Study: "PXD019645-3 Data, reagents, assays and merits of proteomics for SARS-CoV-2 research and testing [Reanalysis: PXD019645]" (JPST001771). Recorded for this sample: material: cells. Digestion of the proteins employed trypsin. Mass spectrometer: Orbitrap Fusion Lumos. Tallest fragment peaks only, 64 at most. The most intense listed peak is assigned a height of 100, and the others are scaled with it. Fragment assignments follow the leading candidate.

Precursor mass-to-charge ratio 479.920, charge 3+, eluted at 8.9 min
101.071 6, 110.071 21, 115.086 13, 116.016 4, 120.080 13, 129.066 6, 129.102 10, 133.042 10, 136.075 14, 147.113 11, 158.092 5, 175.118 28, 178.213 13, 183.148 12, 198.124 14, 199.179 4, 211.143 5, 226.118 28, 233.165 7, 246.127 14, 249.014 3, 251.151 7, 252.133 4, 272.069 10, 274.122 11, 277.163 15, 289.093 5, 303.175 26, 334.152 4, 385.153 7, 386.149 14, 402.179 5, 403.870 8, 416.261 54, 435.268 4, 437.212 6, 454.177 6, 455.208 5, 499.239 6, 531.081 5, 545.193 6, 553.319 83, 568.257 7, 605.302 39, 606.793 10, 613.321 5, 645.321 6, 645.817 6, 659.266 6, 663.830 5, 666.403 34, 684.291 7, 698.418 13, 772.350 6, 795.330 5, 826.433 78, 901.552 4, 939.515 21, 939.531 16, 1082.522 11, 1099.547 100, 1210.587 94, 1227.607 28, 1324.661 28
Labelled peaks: 175.118 = y1+ +R | 303.175 = y2+ +Q | 416.261 = y3+ +L | 553.319 = y4+ +H | 277.163 = y4++ | 666.403 = y5+ +I | 826.433 = y6+ +C[+57.0215] | 939.515 = y7+ +L | 1099.547 = y8+ +C[+57.0215] | 1227.607 = y9+ +Q | 1324.661 = y10+ +P | 211.143 = b2+ +LP | 772.350 = b6+ | 158.092 = y1-NH3+ | 1082.522 = y8-NH3+ | 1210.587 = y9-NH3+ | 183.148 = a2+ | 198.124 = int PQ-CO | 226.118 = int PQ | 246.127 = int C[+57.0215]L-CO | 251.151 = int IH | 274.122 = int C[+57.0215]L | 386.149 = int PQC[+57.0215] | 402.179 = int QC[+57.0215]L | 659.266 = int PQC[+57.0215]LC[+57.0215] | 101.071 = imm(Q) | 110.071 = imm(H) | 133.042 = imm(C(cam))
Leading candidate: LPQC[+57.0215]LC[+57.0215]IHLQR (0.99)
Modified residues: carbamidomethylation on C4 and carbamidomethylation on C6
Chemical formula: C61H104N20O16S2
Cleavages seen: 10 of 10